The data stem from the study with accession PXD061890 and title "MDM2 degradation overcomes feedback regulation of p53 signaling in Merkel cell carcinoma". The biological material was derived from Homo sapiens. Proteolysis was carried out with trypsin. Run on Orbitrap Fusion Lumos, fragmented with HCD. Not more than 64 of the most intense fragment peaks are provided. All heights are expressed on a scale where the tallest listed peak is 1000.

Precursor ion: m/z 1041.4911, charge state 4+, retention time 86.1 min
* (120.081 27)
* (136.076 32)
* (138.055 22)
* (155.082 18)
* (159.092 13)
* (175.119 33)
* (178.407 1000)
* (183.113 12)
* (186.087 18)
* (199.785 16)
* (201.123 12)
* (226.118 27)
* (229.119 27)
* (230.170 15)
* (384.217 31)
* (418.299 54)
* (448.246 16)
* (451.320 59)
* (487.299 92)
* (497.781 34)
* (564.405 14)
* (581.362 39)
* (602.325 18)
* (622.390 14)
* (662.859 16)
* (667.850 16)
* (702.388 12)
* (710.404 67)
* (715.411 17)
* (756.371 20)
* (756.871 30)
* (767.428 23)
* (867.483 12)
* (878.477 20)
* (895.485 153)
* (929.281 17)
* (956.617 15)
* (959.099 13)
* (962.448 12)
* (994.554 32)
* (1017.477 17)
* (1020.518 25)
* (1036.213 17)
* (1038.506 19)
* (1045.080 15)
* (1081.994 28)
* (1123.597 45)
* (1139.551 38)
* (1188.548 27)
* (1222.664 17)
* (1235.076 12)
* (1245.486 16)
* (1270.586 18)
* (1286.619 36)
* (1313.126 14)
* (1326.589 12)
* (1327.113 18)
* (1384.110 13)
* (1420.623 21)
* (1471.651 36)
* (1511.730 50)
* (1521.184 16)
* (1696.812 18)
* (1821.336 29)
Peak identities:
y1	175.12
y5	487.30
y6	602.33
y7	715.41
y8	878.48
y9	1038.51
y10	1139.55
y11	1286.62
y14	1511.73
y14 2+	756.37
y16	1696.81
y19 2+	1017.48
y20 2+	1081.99
y22 2+	1188.55
y26 2+	1420.62
b1	418.30
b2	581.36
b3	710.40
b4	767.43
b5	895.49
b6	994.55
b7	1123.60
b8	1222.66
internal PGA	226.12
imm(F)	120.08
imm(Y)	136.08
y14 2+ M+1	756.87
Ranking: {"(+304.21)-IYEGQVEVTGDEYNVESIDGQPGAFTC(+57.02)YLDAGLAR with a sodium ion in place of a proton (+21.982 Da) (unlocalised)": 0.90}
Protein match: Large ribosomal subunit protein uL18 (RPL5, P46777)